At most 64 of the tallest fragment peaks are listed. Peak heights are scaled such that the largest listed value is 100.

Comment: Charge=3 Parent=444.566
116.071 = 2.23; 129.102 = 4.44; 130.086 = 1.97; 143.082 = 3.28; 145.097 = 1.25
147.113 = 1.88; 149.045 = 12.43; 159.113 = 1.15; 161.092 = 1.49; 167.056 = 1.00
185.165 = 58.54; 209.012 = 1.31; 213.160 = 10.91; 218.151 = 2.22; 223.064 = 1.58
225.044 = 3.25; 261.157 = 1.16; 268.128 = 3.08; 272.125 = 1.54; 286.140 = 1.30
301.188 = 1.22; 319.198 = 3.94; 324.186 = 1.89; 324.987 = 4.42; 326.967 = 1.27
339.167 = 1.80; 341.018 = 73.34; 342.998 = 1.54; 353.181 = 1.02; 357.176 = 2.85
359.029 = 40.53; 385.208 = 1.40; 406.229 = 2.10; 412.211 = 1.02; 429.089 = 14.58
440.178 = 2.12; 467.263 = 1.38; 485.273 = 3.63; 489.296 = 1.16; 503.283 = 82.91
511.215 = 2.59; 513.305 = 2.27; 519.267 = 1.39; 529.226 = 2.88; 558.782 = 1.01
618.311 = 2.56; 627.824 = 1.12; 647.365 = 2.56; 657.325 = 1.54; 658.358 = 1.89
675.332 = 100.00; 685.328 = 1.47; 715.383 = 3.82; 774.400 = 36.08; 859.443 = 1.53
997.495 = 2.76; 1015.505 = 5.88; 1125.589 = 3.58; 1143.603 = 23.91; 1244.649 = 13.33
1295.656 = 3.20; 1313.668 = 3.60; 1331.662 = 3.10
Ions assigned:
- y1 +K, 147.113
- y3 +WR, 489.296
- y5 +GT, 647.365
- y5++, 324.186
- y7 +PD, 859.443
- y9 +QR, 1143.603
- y10 +T, 1244.649
- b6, 685.328
- y1-H2O, 129.102
- y1-NH3, 130.086
- y9-H2O, 1125.589
- a2, 161.092
Assignment: STQRPDGTWRK
Est. probability: 0.90
PTMs: none | Intensity explained: 10% | Protein match: Partner of Y14 and mago (PYM1, Q9BRP8) | Position in protein: 18-28 | Organism: Homo sapiens | Measured neutral mass: 1330.676 Da
Likely co-fragmented peptide: IVGDPSTAK (2+), giving b2 213.160, y2 218.151, y3 319.198, b4 385.208, y4 406.229, y5 503.283, y6 618.311, y7 675.332, y8 774.400

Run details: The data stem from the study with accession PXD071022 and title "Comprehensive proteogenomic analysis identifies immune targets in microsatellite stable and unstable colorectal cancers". The material is from Homo sapiens. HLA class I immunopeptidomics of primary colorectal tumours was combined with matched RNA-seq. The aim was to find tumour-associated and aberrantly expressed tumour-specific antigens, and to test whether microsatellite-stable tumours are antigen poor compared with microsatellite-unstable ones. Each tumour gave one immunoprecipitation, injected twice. Sample conditions: material: primary tumor tissue (colon); clinical group: colorectal adenocarcinoma; extract: HLA class I peptides (W6/32 immunoprecipitation). Digestion: none; peptides measured without protease treatment. Spectra from Orbitrap Ascend.